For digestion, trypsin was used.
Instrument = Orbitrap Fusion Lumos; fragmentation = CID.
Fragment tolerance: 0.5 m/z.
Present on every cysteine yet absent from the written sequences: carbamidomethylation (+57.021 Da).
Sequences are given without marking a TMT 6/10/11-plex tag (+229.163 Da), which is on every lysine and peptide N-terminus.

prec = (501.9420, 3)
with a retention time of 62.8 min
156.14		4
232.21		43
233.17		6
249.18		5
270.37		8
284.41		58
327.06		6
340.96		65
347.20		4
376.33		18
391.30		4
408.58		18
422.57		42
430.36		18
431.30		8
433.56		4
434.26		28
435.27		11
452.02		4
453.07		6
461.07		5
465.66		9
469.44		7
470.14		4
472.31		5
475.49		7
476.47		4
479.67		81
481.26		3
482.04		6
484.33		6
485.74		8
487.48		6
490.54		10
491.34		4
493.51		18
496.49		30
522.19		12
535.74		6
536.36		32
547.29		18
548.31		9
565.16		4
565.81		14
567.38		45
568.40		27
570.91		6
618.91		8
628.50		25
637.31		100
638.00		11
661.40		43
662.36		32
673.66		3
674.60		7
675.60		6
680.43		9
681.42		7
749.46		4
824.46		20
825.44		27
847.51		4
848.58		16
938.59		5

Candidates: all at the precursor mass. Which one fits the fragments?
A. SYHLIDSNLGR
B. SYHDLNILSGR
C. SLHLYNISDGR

Option: C; peptide: SLHLYNISDGR.

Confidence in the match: 99%
Ions assigned:
232.21 y2+
284.41 b3++
340.96 b4++
347.20 y3+
422.57 b5++
430.36 b2+
434.26 y4+
435.27 y4+ isotope
469.44 y8++
479.67 b6++
547.29 y5+
548.31 y5+ isotope
567.38 b3+
637.31 b9++
661.40 y6+
680.43 b4+
824.46 y7+